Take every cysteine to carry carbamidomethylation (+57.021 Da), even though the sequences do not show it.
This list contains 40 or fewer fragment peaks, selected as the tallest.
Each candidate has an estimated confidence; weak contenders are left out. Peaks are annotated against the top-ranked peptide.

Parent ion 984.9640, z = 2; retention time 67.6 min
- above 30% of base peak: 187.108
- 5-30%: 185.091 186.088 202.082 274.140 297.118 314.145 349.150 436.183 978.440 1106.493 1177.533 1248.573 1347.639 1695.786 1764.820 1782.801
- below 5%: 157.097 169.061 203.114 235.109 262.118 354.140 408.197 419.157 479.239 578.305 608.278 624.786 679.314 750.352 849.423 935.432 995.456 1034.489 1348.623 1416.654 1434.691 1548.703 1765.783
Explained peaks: 157.097 [int. SP-CO], 169.061 [b2-NH3], 185.091 [int. SP], 186.088 [b2], 187.108 [y2], 202.082 [int. SN], 235.109 [int. FS], 262.118 [int. NF], 274.140 [y3], 297.118 [b3-NH3], 314.145 [b3], 349.150 [int. SNF], 354.140 [b4-NH3], 408.197 [int. AAHQ], 436.183 [int. SNFS], 624.786 [b13²⁺], 978.440 [b10], 1106.493 [b11], 1177.533 [b12], 1248.573 [b13], 1347.639 [b14], 1416.654 [b15-H2O], 1548.703 [b16], 1695.786 [b17], 1764.820 [b18-H2O], 1765.783 [b18-NH3], 1782.801 [b18]
Best candidate: GQQGQAEAAHQAAVSNFSPA, confident
Error: +2.5 ppm | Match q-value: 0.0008 | Cleavage: one end was not made by the enzyme

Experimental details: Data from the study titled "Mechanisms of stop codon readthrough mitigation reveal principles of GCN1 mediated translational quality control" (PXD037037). Organisms in this study: Caenorhabditis elegans and Homo sapiens. Digested with trypsin. The peptide ions were fragmented by HCD; the mass spectrometer was Q Exactive HF.